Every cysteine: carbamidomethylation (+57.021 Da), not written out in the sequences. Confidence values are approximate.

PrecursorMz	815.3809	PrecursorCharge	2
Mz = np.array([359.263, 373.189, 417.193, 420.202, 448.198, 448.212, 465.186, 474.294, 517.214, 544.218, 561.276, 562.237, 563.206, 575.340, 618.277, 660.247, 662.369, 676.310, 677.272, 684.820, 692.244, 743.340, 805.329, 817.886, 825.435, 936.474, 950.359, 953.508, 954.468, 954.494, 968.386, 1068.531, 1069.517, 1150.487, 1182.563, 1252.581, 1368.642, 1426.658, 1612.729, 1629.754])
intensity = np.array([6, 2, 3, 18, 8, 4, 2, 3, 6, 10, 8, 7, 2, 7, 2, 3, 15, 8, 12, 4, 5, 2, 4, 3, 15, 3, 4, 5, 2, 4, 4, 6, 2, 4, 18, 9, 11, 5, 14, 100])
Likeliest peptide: FGGWNDQYSTDLVK (99%)
Mods: none; Error: +0.1 ppm; Cleavages seen: 9 of 13; Precursor neutral mass: 1628.747 Da; Residues the ladder does not order: F1-G3, L12-K14
What each peak is: precursor (1629.754), a4 (420.202), y10 (1182.563), y6 (662.369), y7 (825.435), b6 (677.272), y11 (1368.642), int(WNDQ) (544.218), b4 (448.198), y11-NH3 2+ (676.310), b5 (562.237), y5 (575.340), y9 (1068.531), y3 (359.263), y8 (953.508), b7 (805.329), y11 2+ (684.820), b8 (968.386), y4 (474.294), y8-NH3 (936.474), b6-NH3 (660.247)

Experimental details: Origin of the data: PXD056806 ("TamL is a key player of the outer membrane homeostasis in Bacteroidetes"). Species: Flavobacterium johnsoniae. Sample conditions: medium: CYE medium. Protease used: trypsin. MS/MS acquired on timsTOF Pro.